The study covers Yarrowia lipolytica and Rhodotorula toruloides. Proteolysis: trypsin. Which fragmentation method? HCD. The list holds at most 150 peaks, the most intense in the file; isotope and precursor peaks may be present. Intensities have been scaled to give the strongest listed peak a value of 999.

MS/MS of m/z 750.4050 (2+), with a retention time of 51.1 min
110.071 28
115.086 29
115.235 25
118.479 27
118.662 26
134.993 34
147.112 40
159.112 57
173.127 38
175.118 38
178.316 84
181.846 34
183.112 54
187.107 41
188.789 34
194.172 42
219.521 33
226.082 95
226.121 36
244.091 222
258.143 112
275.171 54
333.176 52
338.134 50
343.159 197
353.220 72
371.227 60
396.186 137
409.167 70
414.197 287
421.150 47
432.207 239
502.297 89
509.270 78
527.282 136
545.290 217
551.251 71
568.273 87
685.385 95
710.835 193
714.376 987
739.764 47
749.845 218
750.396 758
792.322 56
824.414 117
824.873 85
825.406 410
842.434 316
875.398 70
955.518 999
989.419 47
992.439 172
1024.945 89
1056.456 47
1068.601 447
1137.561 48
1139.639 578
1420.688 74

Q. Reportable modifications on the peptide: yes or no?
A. None.

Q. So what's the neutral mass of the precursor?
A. Subtract 1.00728 from the m/z and multiply the result by 2: 1498.795 Da.

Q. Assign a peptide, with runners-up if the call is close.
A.
1. SSSVAIIQPDNLQK | confident, 99%

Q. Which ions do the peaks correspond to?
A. {"147.112": "y1", "275.171": "y2", "502.297": "y4", "714.376": "y6", "842.434": "y7", "955.518": "y8", "1068.601": "y9", "1139.639": "y10", "432.207": "b5", "545.290": "b6", "258.143": "y2-NH3", "371.227": "y3-NH3", "825.406": "y7-NH3", "244.091": "b3-H2O", "343.159": "b4-H2O", "414.197": "b5-H2O", "527.282": "b6-H2O", "159.112": "int SV-CO", "187.107": "int SV", "568.273": "int PDNLQ"}

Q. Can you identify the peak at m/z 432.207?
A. That peak, m/z 432.207, is b5: the first 5 residues (SSSVA), charge 1+.